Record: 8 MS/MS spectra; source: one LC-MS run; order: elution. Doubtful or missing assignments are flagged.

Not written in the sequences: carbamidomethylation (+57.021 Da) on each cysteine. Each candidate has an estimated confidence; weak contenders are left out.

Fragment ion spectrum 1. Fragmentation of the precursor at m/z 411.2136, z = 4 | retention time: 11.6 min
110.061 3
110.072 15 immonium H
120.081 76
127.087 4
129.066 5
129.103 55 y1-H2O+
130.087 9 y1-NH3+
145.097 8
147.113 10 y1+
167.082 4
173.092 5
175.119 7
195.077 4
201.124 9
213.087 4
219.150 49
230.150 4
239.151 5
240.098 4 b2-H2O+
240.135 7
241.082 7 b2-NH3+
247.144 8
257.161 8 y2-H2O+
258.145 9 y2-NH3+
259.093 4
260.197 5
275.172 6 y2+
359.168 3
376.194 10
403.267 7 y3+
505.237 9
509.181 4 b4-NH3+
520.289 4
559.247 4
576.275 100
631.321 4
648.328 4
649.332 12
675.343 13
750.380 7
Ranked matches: {"QEMHKDLEEVKQK": 0.90}
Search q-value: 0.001

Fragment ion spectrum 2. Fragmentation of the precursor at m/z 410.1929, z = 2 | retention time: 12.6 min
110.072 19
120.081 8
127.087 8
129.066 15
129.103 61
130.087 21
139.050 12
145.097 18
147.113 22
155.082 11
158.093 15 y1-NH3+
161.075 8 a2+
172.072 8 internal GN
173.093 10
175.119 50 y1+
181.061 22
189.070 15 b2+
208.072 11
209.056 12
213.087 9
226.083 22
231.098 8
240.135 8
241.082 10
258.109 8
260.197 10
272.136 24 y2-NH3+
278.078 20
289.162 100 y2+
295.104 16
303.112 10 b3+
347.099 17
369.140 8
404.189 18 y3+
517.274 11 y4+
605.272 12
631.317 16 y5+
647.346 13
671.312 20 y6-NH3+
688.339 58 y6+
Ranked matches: {"MGNLDNR": 0.99}
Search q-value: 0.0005

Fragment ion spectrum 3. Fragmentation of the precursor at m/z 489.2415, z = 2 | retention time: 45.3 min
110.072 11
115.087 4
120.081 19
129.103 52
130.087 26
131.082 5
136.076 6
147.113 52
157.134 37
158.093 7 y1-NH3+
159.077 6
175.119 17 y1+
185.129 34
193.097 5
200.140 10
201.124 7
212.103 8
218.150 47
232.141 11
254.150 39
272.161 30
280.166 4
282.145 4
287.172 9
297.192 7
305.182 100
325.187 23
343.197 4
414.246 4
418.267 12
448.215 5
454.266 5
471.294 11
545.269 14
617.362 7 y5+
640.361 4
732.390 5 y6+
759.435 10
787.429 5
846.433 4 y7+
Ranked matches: {"MNDSLLER": 0.55, "MNDLSEIR": 0.35}
Another sequence also explains some of the peaks.

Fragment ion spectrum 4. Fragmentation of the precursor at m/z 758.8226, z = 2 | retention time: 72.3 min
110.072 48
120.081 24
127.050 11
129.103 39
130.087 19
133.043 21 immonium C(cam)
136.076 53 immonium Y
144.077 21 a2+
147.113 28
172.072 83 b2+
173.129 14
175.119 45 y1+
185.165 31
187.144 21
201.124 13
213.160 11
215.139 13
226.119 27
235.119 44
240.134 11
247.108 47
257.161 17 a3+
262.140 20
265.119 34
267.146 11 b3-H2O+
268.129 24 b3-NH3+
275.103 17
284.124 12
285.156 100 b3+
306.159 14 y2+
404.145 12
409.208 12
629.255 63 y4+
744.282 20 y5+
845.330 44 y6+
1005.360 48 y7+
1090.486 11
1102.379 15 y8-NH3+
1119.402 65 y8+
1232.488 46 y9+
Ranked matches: {"NGLLNCTDCYMR": 0.99}
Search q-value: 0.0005

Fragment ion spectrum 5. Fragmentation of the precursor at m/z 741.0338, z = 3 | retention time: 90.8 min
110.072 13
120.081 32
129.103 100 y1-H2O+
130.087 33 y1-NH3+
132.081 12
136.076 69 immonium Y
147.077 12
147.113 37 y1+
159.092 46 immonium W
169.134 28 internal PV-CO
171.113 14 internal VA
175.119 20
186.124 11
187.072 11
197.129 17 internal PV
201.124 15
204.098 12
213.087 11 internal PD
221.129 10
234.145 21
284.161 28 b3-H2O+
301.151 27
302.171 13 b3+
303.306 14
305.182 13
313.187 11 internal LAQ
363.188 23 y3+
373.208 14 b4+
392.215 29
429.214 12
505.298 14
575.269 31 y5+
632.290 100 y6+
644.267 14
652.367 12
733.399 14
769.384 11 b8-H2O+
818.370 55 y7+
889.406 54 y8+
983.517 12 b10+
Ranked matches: {"STLAQQGTPVYSVAWGPDSEK": 0.90}
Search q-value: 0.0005

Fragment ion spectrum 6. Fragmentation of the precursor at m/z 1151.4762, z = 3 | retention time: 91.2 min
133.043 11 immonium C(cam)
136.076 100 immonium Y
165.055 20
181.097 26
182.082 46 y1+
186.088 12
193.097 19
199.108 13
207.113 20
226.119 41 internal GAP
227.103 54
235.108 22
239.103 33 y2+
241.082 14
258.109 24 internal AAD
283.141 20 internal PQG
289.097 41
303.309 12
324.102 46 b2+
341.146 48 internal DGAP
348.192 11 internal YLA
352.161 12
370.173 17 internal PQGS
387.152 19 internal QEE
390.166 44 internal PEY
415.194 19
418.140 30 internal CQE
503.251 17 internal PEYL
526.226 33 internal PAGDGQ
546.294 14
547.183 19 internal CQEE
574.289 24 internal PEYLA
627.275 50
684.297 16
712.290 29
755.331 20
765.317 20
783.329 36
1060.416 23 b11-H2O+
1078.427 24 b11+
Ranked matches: {"YCPQGSAADGAPAGDGQGEAPEYLAYCQEEAGY": 0.60}

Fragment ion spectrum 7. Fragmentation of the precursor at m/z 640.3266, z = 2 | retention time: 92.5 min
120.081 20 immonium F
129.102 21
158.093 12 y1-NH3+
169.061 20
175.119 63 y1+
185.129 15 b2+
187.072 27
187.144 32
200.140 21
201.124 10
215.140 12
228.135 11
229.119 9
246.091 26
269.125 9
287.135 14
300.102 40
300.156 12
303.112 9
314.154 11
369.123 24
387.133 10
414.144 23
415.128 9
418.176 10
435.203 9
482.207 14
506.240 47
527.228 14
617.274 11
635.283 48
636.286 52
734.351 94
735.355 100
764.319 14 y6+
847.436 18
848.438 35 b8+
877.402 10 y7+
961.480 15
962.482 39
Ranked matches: {"LAAFLNSMCPR": 0.90}
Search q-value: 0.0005
Further peaks fit a co-eluting peptide: EGMNIVEAMER (2+, m/z 639.80): 187.072: b2+, 435.203: y3+, 506.240: y4+, 635.283: y5+, 734.351: y6+, 847.436: y7+, 961.480: y8+

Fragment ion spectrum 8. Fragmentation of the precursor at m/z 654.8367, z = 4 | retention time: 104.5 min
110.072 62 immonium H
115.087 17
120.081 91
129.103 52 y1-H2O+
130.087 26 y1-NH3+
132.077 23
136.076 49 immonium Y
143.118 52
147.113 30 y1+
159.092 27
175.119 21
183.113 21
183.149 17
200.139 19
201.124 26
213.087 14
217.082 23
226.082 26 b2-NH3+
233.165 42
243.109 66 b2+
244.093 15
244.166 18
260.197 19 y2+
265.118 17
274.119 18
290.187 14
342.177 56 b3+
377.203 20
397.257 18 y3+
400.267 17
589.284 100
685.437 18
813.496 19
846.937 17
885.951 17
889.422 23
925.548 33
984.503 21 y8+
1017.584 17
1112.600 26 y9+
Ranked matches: {"NQVYTQLSEVDQVKEDLTEHIK": 0.90}
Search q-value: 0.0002

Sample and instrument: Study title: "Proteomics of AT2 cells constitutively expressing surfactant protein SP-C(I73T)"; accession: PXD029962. Source species: Mus musculus. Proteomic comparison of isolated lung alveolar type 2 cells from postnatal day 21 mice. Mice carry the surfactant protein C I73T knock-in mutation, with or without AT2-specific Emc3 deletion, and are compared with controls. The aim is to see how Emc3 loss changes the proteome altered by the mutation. AT2 cells isolated, proteins extracted by MPLEx, reduced, alkylated, trypsin digested, C18 desalted; nanoLC (70 cm C18) on Q Exactive HF-X, data-dependent HCD, label-free. Enzyme used for proteolysis: trypsin. Fragmentation used: HCD.